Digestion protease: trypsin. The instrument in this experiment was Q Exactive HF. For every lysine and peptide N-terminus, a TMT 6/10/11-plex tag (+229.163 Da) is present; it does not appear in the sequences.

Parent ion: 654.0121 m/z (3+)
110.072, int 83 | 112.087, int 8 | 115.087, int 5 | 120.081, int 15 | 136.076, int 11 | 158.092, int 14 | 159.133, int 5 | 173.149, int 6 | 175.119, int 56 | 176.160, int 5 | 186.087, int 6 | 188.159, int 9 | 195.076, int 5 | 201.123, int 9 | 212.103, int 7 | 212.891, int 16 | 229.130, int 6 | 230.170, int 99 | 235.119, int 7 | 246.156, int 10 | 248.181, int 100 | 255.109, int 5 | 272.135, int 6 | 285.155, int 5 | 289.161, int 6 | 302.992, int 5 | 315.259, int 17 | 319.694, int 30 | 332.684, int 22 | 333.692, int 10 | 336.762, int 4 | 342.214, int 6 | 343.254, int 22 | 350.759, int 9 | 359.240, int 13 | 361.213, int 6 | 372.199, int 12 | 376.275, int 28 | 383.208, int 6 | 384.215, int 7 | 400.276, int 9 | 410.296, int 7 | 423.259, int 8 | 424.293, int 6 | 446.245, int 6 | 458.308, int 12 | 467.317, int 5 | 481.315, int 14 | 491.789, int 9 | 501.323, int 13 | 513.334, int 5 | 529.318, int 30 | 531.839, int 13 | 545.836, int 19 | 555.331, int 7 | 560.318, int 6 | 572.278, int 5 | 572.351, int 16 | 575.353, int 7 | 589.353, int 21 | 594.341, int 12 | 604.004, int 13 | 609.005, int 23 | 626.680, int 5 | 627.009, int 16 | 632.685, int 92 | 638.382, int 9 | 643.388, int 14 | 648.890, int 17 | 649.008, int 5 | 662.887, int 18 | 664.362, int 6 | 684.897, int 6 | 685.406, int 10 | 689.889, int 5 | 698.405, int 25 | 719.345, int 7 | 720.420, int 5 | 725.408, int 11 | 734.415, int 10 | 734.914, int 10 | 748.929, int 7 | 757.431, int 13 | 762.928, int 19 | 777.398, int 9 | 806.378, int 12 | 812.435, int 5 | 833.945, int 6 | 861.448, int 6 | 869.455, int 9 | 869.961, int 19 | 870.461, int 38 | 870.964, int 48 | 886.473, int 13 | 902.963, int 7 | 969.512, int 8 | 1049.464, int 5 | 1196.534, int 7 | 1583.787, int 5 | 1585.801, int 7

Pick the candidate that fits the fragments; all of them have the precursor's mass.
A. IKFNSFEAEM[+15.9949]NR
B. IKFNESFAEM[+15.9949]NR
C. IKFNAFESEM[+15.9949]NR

IKFNESFAEM[+15.9949]NR, listed as B.

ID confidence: very strong
Fragment annotation: y1 175.119, y2 289.161, b1 343.254, b2 2+ 350.759, b3 2+ 424.293, b4 2+ 481.315, b5 2+ 545.836, b6 2+ 589.353, b7 2+ 662.887, b8 2+ 698.405, b9 2+ 762.928, y1-NH3 158.092, y2-NH3 272.135, y3-CH4SO 372.199, y5-CH4SO 572.278, y6-CH4SO 719.345, y7-CH4SO 806.378, y9-CH4SO 1049.464, y10-CH4SO 1196.534, b8-NH3 2+ 689.889, a1 315.259, precursor-CH4SO 3+ 632.685, immonium R-NH3 112.087, immonium F 120.081, whole tag 230.170